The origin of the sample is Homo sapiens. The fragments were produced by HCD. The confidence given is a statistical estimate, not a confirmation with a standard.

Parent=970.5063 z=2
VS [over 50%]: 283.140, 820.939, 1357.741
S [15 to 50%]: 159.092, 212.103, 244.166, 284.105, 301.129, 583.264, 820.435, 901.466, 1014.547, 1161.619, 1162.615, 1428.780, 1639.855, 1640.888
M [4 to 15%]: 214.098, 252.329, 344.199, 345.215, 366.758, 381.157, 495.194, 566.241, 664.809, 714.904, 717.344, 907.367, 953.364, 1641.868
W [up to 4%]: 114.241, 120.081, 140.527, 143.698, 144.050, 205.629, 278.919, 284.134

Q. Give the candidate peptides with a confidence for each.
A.
1) WNPNAPVFLALNEETPK: confident, 99%

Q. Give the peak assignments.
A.
1357.741: y12
283.140: int. PNA
820.939: y15^2+ isotope
820.435: y15^2+
212.103: int. NP
284.105: b2-17
901.466: y8
1428.780: y13
159.092: imm W
244.166: y2
1014.547: y9
301.129: b2
1162.615: y10 isotope
583.264: b5
1161.619: y10
566.241: b5-17
717.344: y6
345.215: y3
381.157: b3-17
344.199: int. PVF
120.081: imm F

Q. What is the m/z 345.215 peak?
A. m/z 345.215, ion y3, the last 3 residues (TPK), charge 1+.

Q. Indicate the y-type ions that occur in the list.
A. y2, y3, y6, y8, y9, y10, y12, y13 and y15.

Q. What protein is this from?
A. Rab GTPase-activating protein 1-like (RABGAP1L, Q5R372), residues 369 to 385.

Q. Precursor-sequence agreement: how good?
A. Since the calculated m/z is 970.4993, the error works out to +7.3 ppm.